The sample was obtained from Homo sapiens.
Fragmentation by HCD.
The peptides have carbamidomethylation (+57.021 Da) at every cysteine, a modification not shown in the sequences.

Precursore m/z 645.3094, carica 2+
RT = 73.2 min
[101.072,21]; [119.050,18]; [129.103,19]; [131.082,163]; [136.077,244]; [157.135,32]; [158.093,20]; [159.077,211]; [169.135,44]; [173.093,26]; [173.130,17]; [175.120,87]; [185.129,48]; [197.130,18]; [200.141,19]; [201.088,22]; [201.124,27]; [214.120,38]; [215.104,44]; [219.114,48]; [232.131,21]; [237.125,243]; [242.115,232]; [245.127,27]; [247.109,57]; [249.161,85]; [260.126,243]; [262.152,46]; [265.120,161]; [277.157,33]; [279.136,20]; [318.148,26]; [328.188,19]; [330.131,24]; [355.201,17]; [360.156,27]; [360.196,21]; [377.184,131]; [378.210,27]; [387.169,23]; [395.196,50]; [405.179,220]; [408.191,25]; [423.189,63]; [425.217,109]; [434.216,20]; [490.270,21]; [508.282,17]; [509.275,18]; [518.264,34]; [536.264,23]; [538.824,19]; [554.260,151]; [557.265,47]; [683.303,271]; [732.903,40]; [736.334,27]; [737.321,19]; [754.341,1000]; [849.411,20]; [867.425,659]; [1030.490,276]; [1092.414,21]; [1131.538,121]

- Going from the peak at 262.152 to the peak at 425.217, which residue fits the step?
  Subtraction gives 163.065, which matches the residue mass of tyrosine (Y) (163.063).

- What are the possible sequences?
    SATYIAEEYSR [very high, 99%]

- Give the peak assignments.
  131.082 = a2, 136.077 = imm Y, 157.135 = int IA-CO, 158.093 = y1-NH3, 159.077 = b2, 173.093 = int AT, 175.120 = y1, 185.129 = int IA, 201.088 = int AE, 232.131 = a3, 237.125 = int TY-CO, 242.115 = b3-H2O, 245.127 = y2-NH3, 247.109 = int TY-H2O, 249.161 = int YI-CO, 260.126 = b3, 262.152 = y2, 265.120 = int TY, 277.157 = int YI, 330.131 = int AEE, 395.196 = a4, 405.179 = b4-H2O, 408.191 = y3-NH3, 423.189 = b4, 425.217 = y3, 434.216 = y7++, 518.264 = b5-H2O, 554.260 = y4, 557.265 = y9-H2O++, 683.303 = y5, 736.334 = y6-H2O, 737.321 = y6-NH3, 754.341 = y6, 849.411 = y7-H2O, 867.425 = y7, 1030.490 = y8, 1131.538 = y9

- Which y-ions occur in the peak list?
  y1, y2, y3, y4, y5, y6, y7, y8 and y9.

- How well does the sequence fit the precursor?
  The computed m/z is 645.3040; the error is therefore +8.3 ppm.

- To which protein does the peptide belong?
  DNA replication licensing factor MCM3 (MCM3, P25205), residues 586 to 596.